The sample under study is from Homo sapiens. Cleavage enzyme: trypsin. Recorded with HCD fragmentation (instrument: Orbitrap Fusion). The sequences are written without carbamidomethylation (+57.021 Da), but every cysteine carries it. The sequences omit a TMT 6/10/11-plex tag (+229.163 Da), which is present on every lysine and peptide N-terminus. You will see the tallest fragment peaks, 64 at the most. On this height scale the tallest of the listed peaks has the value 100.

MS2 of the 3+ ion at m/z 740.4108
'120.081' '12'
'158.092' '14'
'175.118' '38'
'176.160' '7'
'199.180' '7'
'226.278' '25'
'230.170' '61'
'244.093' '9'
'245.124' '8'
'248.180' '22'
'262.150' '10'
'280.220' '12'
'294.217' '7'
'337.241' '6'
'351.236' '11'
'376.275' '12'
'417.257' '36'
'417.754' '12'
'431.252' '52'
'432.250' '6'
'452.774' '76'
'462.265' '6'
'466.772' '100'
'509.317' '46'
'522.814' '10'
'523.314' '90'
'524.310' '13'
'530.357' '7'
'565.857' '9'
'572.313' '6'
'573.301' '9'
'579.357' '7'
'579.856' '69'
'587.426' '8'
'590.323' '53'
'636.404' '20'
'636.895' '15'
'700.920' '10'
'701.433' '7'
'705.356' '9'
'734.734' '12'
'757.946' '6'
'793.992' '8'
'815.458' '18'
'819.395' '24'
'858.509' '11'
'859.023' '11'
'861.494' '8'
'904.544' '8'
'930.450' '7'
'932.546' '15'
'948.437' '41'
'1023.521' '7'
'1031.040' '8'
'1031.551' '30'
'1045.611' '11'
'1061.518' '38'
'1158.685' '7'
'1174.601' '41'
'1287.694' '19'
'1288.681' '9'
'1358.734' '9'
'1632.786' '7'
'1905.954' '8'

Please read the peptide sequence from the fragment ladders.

Given a precursor m/z of 740.4108 and a charge of 3+, the neutral mass equals 2218.211 Da.

The y series is read from the C-terminus and starts from water plus a proton (19.018):
y1 175.118: +156.100 = R
y2 262.150: +87.032 = S
y4 462.265: +200.115 = a gap that fits L/I + S, or T + V (order open)
y5 590.323: +128.058 = Q
y6 705.356: +115.033 = D
y7 819.395: +114.039 = N
y8 948.437: +129.042 = E
y9 1061.518: +113.081 = L/I
y10 1174.601: +113.083 = L/I
y11 1287.694: +113.093 = L/I
y12 1358.734: +71.040 = A
What remains between the final y ion and the whole peptide (MH+)? 860.48 = unidentified residues

Beginning at a proton (1.007), read the b ions from the N-terminus:
b1 587.426: +586.419 = K(+229.16) with the terminal +229.16
b3 861.494: +274.068 = a gap that fits C(+57.02) + N (order open)
b4 932.546: +71.052 = A
b5 1045.611: +113.065 = L/I

Combined: K{274.068}ALLLENDQ{200.115}SR. These steps give only the mass of each gap. L is written for L/I.

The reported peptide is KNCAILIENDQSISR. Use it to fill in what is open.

NC[+57.0215] weighs 274.074, for the gap of 274.068.
SI weighs 200.116, for the gap of 200.115.
Whole peptide: calculated 2218.215 Da, measured 2218.211.

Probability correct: 99%
Peak annotations: y1-NH3 at 158.09, y1 at 175.12, intact tag at 230.17, internal EN at 244.09, y2-NH3 at 245.12, y2 at 262.15, b1²⁺ at 294.22, b2²⁺ at 351.24, b3²⁺ at 431.25, y4 at 462.27, b4²⁺ at 466.77, b5²⁺ at 523.31, y5-H2O at 572.31, y5-NH3 at 573.30, b6²⁺ at 579.86, b1 at 587.43, y5 at 590.32, b7²⁺ at 636.40, b8²⁺ at 700.92, y6 at 705.36, prec-NH3³⁺ at 734.73, b9²⁺ at 757.95, b10²⁺ at 815.46, y7 at 819.40, b3 at 861.49, a4 at 904.54, b4 at 932.55, y8 at 948.44, b5 at 1045.61, y9 at 1061.52, y10 at 1174.60, y11 at 1287.69, y12 at 1358.73, y14 at 1632.79